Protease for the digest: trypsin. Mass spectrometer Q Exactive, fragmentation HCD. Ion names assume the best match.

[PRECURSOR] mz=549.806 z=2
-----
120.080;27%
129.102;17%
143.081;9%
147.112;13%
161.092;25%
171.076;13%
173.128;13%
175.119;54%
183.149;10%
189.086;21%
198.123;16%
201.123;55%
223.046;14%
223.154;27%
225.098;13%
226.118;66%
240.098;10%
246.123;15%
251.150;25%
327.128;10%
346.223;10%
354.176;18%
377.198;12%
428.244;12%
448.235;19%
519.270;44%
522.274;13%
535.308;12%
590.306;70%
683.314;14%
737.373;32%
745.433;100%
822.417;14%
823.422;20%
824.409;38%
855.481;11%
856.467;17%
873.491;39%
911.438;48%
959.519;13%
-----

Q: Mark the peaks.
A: imm F = 120.080 | y(1) = 175.119 | a(2) = 198.123 | b(2) = 226.118 | b(3) = 354.176 | y(6) = 745.433 | y(7)-NH3 = 856.467 | y(7) = 873.491

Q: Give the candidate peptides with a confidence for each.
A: PQQPIFVNR, probability 98%

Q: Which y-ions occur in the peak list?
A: y1, y6 and y7.